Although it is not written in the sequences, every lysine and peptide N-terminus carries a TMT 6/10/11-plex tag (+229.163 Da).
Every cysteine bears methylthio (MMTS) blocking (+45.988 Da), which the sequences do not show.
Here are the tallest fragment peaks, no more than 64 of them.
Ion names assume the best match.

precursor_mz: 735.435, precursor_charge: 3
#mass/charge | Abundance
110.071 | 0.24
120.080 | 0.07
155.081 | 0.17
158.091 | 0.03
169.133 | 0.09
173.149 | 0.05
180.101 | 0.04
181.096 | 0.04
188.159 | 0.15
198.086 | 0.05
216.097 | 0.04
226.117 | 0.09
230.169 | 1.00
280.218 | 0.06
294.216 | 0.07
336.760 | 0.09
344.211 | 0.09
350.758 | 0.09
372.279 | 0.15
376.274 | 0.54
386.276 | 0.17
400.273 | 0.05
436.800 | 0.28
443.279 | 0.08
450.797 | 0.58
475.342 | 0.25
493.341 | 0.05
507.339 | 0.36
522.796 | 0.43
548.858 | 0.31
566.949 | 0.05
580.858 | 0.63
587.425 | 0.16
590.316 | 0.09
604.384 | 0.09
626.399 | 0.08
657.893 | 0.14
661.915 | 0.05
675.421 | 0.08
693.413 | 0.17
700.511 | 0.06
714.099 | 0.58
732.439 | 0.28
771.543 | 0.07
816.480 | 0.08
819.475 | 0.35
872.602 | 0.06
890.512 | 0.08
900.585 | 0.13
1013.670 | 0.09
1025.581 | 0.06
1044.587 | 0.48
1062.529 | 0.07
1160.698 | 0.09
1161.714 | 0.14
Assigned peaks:
* 155.081 = internal PG
* 198.086 = internal GAS-H2O
* 216.097 = internal GAS
* 226.117 = internal PGA
* 230.169 = intact tag
* 294.216 = b1++
* 350.758 = b2++
* 376.274 = y1
* 386.276 = b3++
* 450.797 = b4++
* 475.342 = y2
* 507.339 = b5++
* 522.796 = y9++
* 580.858 = b6++
* 587.425 = b1
* 604.384 = y3
* 657.893 = b8++
* 675.421 = y4
* 693.413 = b9++
* 700.511 = b2
* 714.099 = prec-CH4SO+++
* 732.439 = y5
* 771.543 = b3
* 819.475 = y6
* 890.512 = y7
* 900.585 = b4
* 1013.670 = b5
* 1044.587 = y9
* 1160.698 = b6
Potential peptides:
1) KIAELM[+15.9949]PGASGAEVK (0.99)
Mods: oxidation on M6
Calculated monoisotopic mass: 2203.2855 Da
Cleavages seen: 13 of 14
Precursor neutral mass: 2203.283 Da
Order taken from the database: P7-G8

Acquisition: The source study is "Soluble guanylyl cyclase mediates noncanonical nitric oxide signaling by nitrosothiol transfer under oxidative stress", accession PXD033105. Organisms in this study: Mus musculus and Rattus norvegicus. Digestion: trypsin. Note that the instrument was Q Exactive HF.